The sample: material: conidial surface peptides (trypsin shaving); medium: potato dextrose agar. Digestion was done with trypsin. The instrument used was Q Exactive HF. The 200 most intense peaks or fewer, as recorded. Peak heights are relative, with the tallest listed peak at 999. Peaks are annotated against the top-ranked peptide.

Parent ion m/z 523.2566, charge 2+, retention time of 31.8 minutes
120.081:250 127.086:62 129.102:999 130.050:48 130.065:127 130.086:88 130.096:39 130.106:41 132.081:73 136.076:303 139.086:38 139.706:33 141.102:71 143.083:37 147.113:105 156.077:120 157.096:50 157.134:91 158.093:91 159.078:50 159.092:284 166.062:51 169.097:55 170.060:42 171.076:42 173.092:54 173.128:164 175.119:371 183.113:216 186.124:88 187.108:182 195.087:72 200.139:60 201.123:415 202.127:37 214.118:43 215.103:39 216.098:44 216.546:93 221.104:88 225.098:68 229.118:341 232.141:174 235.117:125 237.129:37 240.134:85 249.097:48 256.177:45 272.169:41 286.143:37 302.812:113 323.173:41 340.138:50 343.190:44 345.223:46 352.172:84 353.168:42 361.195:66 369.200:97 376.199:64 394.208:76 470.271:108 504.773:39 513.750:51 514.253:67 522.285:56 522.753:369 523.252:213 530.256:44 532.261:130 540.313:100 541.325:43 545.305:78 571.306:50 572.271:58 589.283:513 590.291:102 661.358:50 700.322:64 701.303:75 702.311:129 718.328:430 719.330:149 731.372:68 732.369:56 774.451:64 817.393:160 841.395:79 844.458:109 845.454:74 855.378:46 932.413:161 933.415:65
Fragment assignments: 136.076 is immonium Y | 158.093 is y(1)-NH3 | 175.119 is y(1) | 201.123 is a(2) | 202.127 is a(2) M+1 | 229.118 is b(2) | 232.141 is y(2) | 352.172 is y(3)-NH3 | 369.200 is y(3) | 514.253 is b(5) | 532.261 is y(4) | 589.283 is y(5) | 590.291 is y(5) M+1 | 700.322 is y(6)-H2O | 701.303 is y(6)-NH3 | 718.328 is y(6) | 719.330 is y(6) M+1 | 817.393 is y(7) | 932.413 is y(8) | 933.415 is y(8) M+1
Suggested sequence: LDVEGYHGR (prob. 0.99)
Calculated mass: 1044.4989 Da; Backbone bonds with an ion: 8 of 8; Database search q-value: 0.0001; Observed mass: 1044.499 Da; Order not shown by the fragments: none